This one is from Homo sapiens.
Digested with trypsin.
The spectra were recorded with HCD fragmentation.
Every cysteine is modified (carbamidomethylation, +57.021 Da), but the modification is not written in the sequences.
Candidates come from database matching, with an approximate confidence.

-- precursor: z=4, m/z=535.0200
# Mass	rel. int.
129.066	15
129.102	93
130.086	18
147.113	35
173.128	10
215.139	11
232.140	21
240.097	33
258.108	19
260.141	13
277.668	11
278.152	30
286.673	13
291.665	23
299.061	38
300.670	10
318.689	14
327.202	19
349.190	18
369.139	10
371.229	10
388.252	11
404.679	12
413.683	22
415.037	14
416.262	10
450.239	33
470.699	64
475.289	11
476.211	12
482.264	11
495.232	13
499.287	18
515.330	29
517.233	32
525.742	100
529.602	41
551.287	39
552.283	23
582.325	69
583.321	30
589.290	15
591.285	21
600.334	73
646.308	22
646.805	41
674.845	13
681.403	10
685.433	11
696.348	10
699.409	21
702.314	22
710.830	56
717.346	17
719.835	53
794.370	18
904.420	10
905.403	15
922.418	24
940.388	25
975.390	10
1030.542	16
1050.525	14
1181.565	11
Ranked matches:
- KLEQTVEQMKQNETTAMK (prob. 99%)
PTMs: none
Elemental formula: C88H153N25O32S2
Monoisotopic mass: 2136.0555 Da
Matched intensity: 56%
Protein's organism: Homo sapiens
Measured neutral mass: 2136.051 Da
Residues the ladder does not order: K1-E3, E7-Q8, N12-E13
Identified fragments: 147.113 [y1], 278.152 [y2], 349.190 [y3], 450.239 [y4], 551.287 [y5], 794.370 [y7], 922.418 [y8], 1050.525 [y9], 1181.565 [y10], 591.285 [y10++], 719.835 [y12++], 371.229 [b3], 499.287 [b4], 600.334 [b5], 300.670 [b5++], 699.409 [b6], 529.602 [b13+++], 129.102 [y1-H2O], 130.086 [y1-NH3], 260.141 [y2-H2O], 904.420 [y8-H2O], 905.403 [y8-NH3], 646.308 [y11-H2O++], 646.805 [y11-NH3++], 710.830 [y12-H2O++], 482.264 [b4-NH3], 582.325 [b5-H2O], 291.665 [b5-H2O++], 240.097 [int EQ-H2O], 258.108 [int EQ]